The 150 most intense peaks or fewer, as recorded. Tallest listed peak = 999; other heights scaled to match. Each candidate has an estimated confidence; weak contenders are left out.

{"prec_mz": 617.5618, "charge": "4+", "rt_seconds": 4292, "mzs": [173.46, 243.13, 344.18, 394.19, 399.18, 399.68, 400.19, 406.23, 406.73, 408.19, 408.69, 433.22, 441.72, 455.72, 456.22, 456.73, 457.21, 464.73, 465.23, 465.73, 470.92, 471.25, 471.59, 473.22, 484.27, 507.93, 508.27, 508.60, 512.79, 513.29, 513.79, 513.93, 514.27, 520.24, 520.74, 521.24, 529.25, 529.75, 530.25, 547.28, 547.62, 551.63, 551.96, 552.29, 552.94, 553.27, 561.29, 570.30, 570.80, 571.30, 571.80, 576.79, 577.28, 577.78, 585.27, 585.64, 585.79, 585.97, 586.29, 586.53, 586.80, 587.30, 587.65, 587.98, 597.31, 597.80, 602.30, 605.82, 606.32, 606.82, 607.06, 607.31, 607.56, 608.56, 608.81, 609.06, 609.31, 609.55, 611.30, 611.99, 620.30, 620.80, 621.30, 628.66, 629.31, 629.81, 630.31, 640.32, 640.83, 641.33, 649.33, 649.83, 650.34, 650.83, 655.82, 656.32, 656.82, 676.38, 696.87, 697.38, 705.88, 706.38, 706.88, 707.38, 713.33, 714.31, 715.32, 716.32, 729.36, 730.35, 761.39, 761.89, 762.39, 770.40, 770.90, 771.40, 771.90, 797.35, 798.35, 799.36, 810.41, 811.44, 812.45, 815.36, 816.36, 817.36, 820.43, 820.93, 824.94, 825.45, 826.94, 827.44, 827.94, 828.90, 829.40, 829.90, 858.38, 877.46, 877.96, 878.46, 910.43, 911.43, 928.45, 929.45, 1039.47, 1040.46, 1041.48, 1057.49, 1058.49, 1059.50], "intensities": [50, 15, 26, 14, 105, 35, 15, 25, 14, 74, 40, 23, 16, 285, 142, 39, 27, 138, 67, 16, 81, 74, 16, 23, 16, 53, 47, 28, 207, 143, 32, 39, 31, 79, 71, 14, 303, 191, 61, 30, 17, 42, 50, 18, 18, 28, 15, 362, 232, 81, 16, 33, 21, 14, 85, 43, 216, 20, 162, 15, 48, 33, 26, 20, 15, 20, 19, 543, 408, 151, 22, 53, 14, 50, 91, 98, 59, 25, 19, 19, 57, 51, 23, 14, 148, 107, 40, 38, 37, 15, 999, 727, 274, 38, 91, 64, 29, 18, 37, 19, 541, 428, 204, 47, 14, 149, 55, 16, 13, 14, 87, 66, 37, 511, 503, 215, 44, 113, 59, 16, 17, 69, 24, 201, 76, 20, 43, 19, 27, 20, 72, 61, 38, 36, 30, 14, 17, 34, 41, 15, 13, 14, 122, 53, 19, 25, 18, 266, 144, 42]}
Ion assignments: no assignments
Suggested sequence: unknown
Observed mass: 2466.218 Da

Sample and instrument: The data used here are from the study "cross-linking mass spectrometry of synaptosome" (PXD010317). Sample organism: Mus musculus. Protease: trypsin. Fragmentation by CID; spectra measured on LTQ Orbitrap Elite.